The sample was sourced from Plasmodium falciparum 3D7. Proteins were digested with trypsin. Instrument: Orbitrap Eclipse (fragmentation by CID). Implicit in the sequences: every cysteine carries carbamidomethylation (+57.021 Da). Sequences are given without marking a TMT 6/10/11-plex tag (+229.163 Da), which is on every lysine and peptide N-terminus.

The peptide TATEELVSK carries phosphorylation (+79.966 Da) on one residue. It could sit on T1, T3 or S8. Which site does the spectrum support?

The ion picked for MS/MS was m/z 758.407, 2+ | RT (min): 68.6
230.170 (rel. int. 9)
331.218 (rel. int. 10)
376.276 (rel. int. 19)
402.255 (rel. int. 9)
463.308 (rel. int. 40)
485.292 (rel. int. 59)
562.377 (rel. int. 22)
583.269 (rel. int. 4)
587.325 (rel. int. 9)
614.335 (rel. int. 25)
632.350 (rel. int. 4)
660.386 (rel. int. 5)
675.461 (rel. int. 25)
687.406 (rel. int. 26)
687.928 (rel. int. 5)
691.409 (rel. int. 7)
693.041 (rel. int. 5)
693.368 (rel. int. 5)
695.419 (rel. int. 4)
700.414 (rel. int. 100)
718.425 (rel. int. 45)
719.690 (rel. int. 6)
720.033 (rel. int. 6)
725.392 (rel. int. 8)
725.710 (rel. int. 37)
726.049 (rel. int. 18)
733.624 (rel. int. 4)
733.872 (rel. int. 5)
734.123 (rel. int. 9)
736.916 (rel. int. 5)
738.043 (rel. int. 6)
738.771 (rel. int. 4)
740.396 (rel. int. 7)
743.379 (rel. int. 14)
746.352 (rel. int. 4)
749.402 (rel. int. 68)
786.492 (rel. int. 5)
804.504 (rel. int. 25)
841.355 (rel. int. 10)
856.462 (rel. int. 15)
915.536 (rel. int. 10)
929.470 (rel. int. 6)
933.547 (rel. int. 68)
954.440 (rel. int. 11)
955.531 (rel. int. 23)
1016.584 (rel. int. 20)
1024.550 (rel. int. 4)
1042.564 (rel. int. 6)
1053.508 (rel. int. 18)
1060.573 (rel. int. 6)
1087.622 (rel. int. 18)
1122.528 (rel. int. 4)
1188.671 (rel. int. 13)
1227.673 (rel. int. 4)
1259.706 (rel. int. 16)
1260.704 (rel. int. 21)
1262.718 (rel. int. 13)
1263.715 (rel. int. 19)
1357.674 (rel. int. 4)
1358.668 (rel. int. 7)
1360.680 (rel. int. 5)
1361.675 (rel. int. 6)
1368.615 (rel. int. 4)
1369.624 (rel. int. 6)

There is a fit between b1 at 331.218 and b2 at 402.255 and T3, and none between b1 at 331.218 and b2 at 402.255 and T1. There is a fit between y2 at 463.308, y4 at 675.461 and y6 at 933.547 and T3, and none between y2 at 463.308, y4 at 675.461 and y6 at 933.547 and S8. Assigned site T3: TAT[Phospho]EELVSK.

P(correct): 99%
Fragment ions:
- tag ion, 230.170
- b1, 331.218
- y1, 376.276
- b2, 402.255
- y2, 463.308
- b3-H3PO4, 485.292
- y3, 562.377
- b3, 583.269
- b4-H3PO4, 614.335
- y4, 675.461
- b5-H3PO4, 743.379
- precursor-H2O^2+, 749.402
- y5-H2O, 786.492
- y5, 804.504
- b5, 841.355
- b6-H3PO4, 856.462
- y6-H2O, 915.536
- y6, 933.547
- b6, 954.440
- b7-H3PO4, 955.531
- y7-H3PO4, 1016.584
- b8-H3PO4, 1042.564
- b7, 1053.508
- y8-H3PO4, 1087.622
- b8-H2O, 1122.528